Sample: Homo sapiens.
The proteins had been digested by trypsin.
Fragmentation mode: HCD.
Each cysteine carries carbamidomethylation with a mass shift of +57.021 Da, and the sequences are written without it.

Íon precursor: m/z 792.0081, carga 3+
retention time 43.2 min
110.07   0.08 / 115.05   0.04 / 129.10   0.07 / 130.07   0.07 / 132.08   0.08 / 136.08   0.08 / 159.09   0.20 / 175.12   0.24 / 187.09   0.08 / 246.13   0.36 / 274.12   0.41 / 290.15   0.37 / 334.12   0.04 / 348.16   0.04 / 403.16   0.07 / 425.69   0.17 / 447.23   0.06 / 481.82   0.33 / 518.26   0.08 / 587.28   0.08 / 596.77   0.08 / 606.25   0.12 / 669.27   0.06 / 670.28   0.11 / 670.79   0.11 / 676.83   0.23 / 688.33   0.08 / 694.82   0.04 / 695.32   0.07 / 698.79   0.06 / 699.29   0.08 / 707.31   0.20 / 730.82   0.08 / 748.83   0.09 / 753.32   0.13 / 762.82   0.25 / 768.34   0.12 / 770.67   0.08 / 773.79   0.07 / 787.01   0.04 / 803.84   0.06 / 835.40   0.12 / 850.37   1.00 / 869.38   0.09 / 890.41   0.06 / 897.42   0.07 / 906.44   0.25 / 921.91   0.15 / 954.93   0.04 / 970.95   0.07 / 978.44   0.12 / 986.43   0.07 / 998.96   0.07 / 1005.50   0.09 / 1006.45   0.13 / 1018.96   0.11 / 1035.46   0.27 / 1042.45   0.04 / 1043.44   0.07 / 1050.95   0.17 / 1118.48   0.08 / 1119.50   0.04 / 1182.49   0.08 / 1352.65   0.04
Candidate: SWEEHVTHWM(+15.99)GQPFNSDDR - 99%
Modifications: oxidation on M10
Molecular formula: C103H140N30O34S
Calculated mass: 2372.9869 Da
Precursor error: +6.6 ppm
Observed mass: 2373.002 Da
Stretches of unproven order: S1-W2, N15-D17
Explained peaks: 175.12 [y1], 290.15 [y2], 606.25 [y5], 753.32 [y6], 850.37 [y7], 425.69 [y7^2], 978.44 [y8], 1035.46 [y9], 1182.49 [y10], 803.84 [y13^2], 921.91 [y15^2], 986.43 [y16^2], 1050.95 [y17^2], 274.12 [b2], 403.16 [b3], 669.27 [b5], 869.38 [b7], 1006.45 [b8], 596.77 [b9^2], 670.28 [b10^2], 698.79 [b11^2], 762.82 [b12^2], 1018.96 [y17-64^2], 246.13 [a2], 770.67 [precursor-64^3], 334.12 [internal WM(+15.99)], 110.07 [Imm-H], 159.09 [Imm-W], 670.79 [b10^2 isotope], 699.29 [b11^2 isotope]